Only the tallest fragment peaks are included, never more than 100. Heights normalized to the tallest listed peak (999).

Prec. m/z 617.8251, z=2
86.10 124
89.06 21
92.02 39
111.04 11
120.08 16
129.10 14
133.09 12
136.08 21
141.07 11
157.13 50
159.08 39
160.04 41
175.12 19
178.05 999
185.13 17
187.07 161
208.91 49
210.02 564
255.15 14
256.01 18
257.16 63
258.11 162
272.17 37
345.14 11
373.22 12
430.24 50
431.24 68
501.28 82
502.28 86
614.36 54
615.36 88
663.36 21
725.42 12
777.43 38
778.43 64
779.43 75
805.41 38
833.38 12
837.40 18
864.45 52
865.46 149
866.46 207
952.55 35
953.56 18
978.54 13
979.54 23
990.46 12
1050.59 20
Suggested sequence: GEALSYLAGTPR
Estimated confidence: 0.99
Modified residues: none
Theoretical neutral mass: 1233.6354 Da
Mass error: +0.2 ppm
Share of listed intensity explained: 24%
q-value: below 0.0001
Protein match: Ribonucleoside-diphosphate reductase (RAM_14635, A0A9R0U8C9)
Protein positions: 215-226
Peak assignments:
175.12  y1 +R
272.17  y2 +P
373.22  y3 +T
430.24  y4 +G
501.28  y5 +A
614.36  y6 +L
777.43  y7 +Y
864.45  y8 +S
187.07  b2 +GE
258.11  b3 +A
805.41  b8
255.15  y2-NH3
159.08  a2
86.10  Imm-L/I
136.08  Imm-Y

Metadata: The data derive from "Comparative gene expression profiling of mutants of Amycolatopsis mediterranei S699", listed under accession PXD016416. The sample is from Amycolatopsis mediterranei S699. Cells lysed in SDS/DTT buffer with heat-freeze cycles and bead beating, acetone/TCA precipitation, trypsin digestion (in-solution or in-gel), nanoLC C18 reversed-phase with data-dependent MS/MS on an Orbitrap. Sample conditions: material: cells. Proteins were cut into peptides with trypsin. The peptides were measured on Q Exactive.